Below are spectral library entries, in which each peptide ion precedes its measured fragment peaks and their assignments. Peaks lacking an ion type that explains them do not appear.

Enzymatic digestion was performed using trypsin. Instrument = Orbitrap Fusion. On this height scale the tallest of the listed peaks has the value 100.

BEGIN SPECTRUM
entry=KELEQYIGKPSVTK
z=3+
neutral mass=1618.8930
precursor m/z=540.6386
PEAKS
136.07 (89) "imm. Y"
147.11 (29) "y1"
240.13 (18) "b2-H2O"
248.16 (17) "y2"
258.14 (8) "b2"
358.72 (11) "y7^2+"
415.26 (11) "y8^2+"
531.31 (82) "y5"
534.25 (9) "int(LEQY)"
534.96 (72) "parent-NH3^3+"
552.32 (12) "y10-NH3^2+"
560.82 (8) "y10^2+"
611.30 (25) "b5-NH3"
625.34 (19) "y11^2+"
628.33 (36) "b5"
681.88 (33) "y12^2+"
698.43 (9) "y7-H2O"
716.43 (100) "y7"
737.40 (17) "b13^2+"
746.40 (54) "y13^2+"
773.39 (8) "b6-H2O"
774.37 (23) "b6-NH3"
791.39 (52) "b6"
829.51 (33) "y8"
904.47 (17) "b7"
961.49 (8) "b8"
992.57 (22) "y9"
END SPECTRUM
Reliability: confident

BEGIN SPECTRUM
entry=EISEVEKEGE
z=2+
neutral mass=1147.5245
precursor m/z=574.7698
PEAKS
130.05 (3) "y1-H2O"
148.06 (7) "y1"
187.07 (7) "y2-H2O"
189.09 (10) "int(SE-CO)"
199.07 (21) "int(SE-H2O)"
201.12 (4) "int(IS)"
205.08 (10) "y2"
215.14 (100) "a2"
217.08 (38) "int(SE)"
225.12 (12) "b2-H2O"
229.12 (6) "int(EV)"
240.13 (10) "int(EK-H2O)"
243.13 (24) "b2"
258.15 (8) "int(EK)"
312.16 (15) "b3-H2O"
316.11 (4) "y3-H2O"
316.15 (9) "int(SEV)"
330.17 (3) "b3"
357.21 (4) "int(VEK)"
387.19 (5) "int(EKE)"
441.20 (14) "b4-H2O"
444.70 (8) "y8-H2O^2+"
445.19 (12) "y4-NH3"
462.22 (30) "y4"
486.26 (8) "int(EVEK)"
540.27 (7) "b5-H2O"
591.26 (47) "y5"
672.32 (5) "y6-H2O"
690.33 (56) "y6"
801.37 (7) "y7-H2O"
819.37 (12) "y7"
906.41 (64) "y8"
END SPECTRUM
Reliability: confident